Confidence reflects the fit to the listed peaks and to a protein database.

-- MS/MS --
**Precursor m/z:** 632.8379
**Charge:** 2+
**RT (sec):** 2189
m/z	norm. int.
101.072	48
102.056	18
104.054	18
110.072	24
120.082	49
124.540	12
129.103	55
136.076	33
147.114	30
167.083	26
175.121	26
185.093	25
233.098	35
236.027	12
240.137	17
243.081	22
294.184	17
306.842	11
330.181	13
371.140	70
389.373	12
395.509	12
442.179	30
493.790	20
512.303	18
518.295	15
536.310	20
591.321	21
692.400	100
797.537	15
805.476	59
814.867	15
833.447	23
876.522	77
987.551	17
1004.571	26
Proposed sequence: EMQALGVELFK
Conf.: 99%
Theoretical neutral mass: 1263.6533 Da
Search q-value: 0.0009
Order not fixed by the main ion series: E1-M2, G6-V7, E8-L9
Matched peaks: 101.07 Imm-Q, 102.06 a1, 104.05 Imm-M, 120.08 Imm-F, 129.10 y1-H2O, 147.11 y1, 233.10 a2, 243.08 b2-H2O, 294.18 y2, 371.14 b3-H2O, 442.18 b4-H2O, 493.79 y9-H2O²⁺, 518.30 y4-H2O, 536.31 y4, 692.40 y6, 805.48 y7, 876.52 y8, 987.55 y9-NH3, 1004.57 y9

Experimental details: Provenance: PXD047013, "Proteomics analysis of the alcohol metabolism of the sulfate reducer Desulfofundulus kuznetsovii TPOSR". The origin of the sample is Desulfofundulus sp. TPOSR. Conditions of this sample: strain: TPOSR (DSM 110707); genome: GCF_011393055.1; material: cells; treatment: lactate (20 mM) as electron donor; time: mid-exponential phase. The proteins had been digested by trypsin. MS/MS on Orbitrap Exploris 480, fragmentation by HCD.